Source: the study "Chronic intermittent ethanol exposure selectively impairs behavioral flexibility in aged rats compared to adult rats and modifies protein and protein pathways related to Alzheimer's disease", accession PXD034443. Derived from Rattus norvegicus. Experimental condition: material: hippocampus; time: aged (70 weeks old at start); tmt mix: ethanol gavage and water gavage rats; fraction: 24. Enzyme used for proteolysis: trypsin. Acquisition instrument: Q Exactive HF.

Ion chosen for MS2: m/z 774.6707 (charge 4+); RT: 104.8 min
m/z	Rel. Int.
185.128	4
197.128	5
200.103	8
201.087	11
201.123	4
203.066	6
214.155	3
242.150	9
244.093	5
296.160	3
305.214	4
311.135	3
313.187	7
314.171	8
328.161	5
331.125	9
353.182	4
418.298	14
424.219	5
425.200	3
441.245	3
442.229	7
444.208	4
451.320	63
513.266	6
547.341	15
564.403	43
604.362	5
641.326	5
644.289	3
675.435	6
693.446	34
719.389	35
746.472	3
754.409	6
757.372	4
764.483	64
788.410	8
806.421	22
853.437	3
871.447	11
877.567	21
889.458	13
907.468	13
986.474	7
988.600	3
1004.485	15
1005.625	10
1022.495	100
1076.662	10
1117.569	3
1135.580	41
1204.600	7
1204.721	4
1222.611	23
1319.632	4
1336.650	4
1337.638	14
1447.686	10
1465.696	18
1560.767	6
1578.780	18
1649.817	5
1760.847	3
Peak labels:
185.128 → IA internal
200.103 → QA internal
201.087 → AE internal
201.123 → LS internal
203.066 → DS internal
214.155 → QI-CO internal
242.150 → QI internal
244.093 → DQ internal
296.160 → IAE-H2O internal
305.214 → whole tag
313.187 → QIA internal
314.171 → IAE internal
328.161 → QAQ internal
331.125 → SDQ internal
418.298 → b_1
441.245 → LQAQ internal
442.229 → QIAE internal
444.208 → LSDQ internal
451.320 → y_1
547.341 → b_2
564.403 → y_2
604.362 → b_3
675.435 → y_3-H2O
693.446 → y_3
719.389 → b_4
746.472 → y_4-H2O
764.483 → y_4
788.410 → b_5-H2O
806.421 → b_5
877.567 → y_5
889.458 → b_6-H2O
907.468 → b_6
988.600 → y_6-NH3
1004.485 → b_7-H2O
1005.625 → y_6
1022.495 → b_7
1076.662 → y_7
1117.569 → b_8-H2O
1135.580 → b_8
1204.600 → b_9-H2O
1204.721 → y_8
1222.611 → b_9
1319.632 → b_10-H2O
1337.638 → b_10
1447.686 → b_11-H2O
1465.696 → b_11
1560.767 → b_12-H2O
1578.780 → b_12
1649.817 → b_13
1760.847 → b_14-H2O
Call: (+304.21)-LEGDSTDLSDQIAELQAQIAELK(+304.21) (confidence 0.99)
PTMs: a TMTpro tag on the N-terminus and a TMTpro tag on K23
Molecular formula: C121[13C]14H225N29[15N]4O48
Calculated monoisotopic mass: 3094.6531 Da
Precursor error: +0.2 ppm
Intensity explained: 91%
Protein's organism: Rattus norvegicus
Observed mass: 3094.654 Da
Order not shown by the fragments: E14-L15